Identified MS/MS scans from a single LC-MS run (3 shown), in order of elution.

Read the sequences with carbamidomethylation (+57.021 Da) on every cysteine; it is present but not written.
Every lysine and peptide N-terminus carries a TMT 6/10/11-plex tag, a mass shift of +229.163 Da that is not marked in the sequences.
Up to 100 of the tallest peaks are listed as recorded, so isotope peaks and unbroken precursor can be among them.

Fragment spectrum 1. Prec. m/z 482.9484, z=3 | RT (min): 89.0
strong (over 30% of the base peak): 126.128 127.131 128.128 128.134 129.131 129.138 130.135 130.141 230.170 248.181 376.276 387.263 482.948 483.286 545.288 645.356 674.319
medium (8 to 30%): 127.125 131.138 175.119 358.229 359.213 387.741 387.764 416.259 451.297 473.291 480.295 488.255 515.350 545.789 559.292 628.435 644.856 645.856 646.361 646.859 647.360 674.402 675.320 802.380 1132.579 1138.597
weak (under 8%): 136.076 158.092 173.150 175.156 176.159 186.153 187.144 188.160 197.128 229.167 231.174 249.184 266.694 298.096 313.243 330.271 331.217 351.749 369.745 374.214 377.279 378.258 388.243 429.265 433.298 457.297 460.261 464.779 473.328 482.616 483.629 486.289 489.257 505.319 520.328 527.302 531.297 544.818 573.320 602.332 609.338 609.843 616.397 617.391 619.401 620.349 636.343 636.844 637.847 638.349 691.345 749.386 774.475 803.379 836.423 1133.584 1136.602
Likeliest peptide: EEADQIRK
Probability: 0.99
Other candidates: none
Molecular formula: C56[13C]8H109N15[15N]2O20
Bonds covered: 7 of 7
Protein match: Coiled-coil domain-containing protein 186 (CCDC186, Q7Z3E2)
Peak labels: 376.276: y1 | 266.694: y2(2+) | 387.263: y4(2+) | 480.295: y6(2+) | 544.818: y7(2+) | 359.213: b1 | 488.255: b2 | 559.292: b3 | 674.319: b4 | 802.380: b5 | 515.350: y2-NH3 | 628.435: y3-NH3 | 331.217: a1 | 460.261: a2 | 531.297: a3 | 482.948: precursor(3+) | 230.170: tag ion | 126.128: tag reporter | 127.125: tag reporter | 127.131: tag reporter | 128.128: tag reporter | 128.134: tag reporter | 129.131: tag reporter | 129.138: tag reporter | 130.135: tag reporter | 130.141: tag reporter | 131.138: tag reporter | 231.174: tag ion M+1 | 377.279: y1 M+1 | 387.764: y4(2+) M+1 | 483.286: precursor(3+) M+1 | 489.257: b2 M+1 | 675.320: b4 M+1 | 803.379: b5 M+1

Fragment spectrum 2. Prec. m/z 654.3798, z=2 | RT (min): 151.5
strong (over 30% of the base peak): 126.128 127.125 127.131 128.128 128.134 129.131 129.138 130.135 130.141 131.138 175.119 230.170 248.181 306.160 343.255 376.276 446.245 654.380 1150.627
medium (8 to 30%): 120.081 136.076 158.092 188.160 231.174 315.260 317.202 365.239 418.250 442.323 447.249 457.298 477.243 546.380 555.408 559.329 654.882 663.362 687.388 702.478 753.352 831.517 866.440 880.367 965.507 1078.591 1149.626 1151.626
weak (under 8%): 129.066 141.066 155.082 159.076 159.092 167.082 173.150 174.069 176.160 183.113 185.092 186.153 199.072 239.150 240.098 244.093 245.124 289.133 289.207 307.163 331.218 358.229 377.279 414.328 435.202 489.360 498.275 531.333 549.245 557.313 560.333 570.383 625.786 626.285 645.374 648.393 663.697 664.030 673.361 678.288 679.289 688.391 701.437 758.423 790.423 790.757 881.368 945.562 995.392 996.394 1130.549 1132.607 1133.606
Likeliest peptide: LVIFEGGTSR
Probability: 0.99
Other candidates: none
Molecular formula: C56[13C]4H99N14[15N]O17
Bonds covered: 7 of 9
Protein match: Advillin (AVIL, O75366)
Peak labels: 175.119: y1 | 477.243: y5 | 753.352: y7 | 866.440: y8 | 965.507: y9 | 343.255: b1 | 442.323: b2 | 555.408: b3 | 702.478: b4 | 831.517: b5 | 945.562: b7 | 158.092: y1-NH3 | 245.124: y2-NH3 | 315.260: a1 | 414.328: a2 | 645.374: precursor-H2O(2+) | 654.380: precursor(2+) | 244.093: int(EGG) | 120.081: F immonium | 230.170: tag ion | 126.128: tag reporter | 127.125: tag reporter | 127.131: tag reporter | 128.128: tag reporter | 128.134: tag reporter | 129.131: tag reporter | 129.138: tag reporter | 130.135: tag reporter | 130.141: tag reporter | 131.138: tag reporter | 231.174: tag ion M+1 | 654.882: precursor(2+) M+1

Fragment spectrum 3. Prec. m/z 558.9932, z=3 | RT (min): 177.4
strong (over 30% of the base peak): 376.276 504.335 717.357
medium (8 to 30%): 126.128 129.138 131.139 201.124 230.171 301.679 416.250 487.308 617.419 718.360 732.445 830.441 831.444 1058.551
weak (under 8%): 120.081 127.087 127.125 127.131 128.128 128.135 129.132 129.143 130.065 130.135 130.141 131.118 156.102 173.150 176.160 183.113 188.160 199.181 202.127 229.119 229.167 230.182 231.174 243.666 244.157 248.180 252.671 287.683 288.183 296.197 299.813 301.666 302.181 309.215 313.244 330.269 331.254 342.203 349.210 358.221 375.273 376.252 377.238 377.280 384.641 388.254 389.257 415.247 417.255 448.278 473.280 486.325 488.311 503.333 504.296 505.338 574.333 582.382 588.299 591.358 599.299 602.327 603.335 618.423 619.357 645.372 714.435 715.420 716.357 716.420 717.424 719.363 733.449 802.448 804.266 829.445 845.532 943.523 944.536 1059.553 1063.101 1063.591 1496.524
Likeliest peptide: WWDIIDIQK
Probability: 0.99
Other candidates: none
Molecular formula: C75[13C]8H125N15[15N]2O19
Bonds covered: 8 of 8
Protein match: Alpha-mannosidase 2 (MAN2A1, Q16706)
Peak labels: 376.276: y1 | 504.335: y2 | 252.671: y2(2+) | 617.419: y3 | 309.215: y3(2+) | 732.445: y4 | 845.532: y5 | 416.250: b1 | 602.327: b2 | 717.357: b3 | 830.441: b4 | 943.523: b5 | 1058.551: b6 | 486.325: y2-H2O | 487.308: y2-NH3 | 244.157: y2-NH3(2+) | 714.435: y4-H2O | 715.420: y4-NH3 | 388.254: a1 | 574.333: a2 | 802.448: a4 | 201.124: int(DI-CO) | 229.119: int(DI) | 342.203: int(DII) | 230.171: tag ion | 126.128: tag reporter | 127.125: tag reporter | 127.131: tag reporter | 128.128: tag reporter | 128.135: tag reporter | 129.132: tag reporter | 129.138: tag reporter | 129.143: tag reporter | 130.135: tag reporter | 130.141: tag reporter | 131.139: tag reporter | 202.127: int(DI-CO) M+1 | 231.174: tag ion M+1 | 377.280: y1 M+1 | 389.257: a1 M+1 | 417.255: b1 M+1 | 488.311: y2-NH3 M+1 | 505.338: y2 M+1 | 603.335: b2 M+1 | 618.423: y3 M+1 | 716.420: y4-NH3 M+1 | 718.360: b3 M+1 | 719.363: b3 M+2 | 733.449: y4 M+1 | 831.444: b4 M+1 | 1059.553: b6 M+1

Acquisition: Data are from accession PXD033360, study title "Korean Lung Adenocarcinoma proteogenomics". The material is from Homo sapiens. Conditions of this sample: material: lung tissue; clinical group: never-smoker lung adenocarcinoma without EGFR or ALK alteration; extract: tryptic peptides, high-pH reversed-phase fraction, global proteome; fraction: 19. The peptides result from digestion with trypsin. Spectra from Q Exactive, fragmentation method HCD.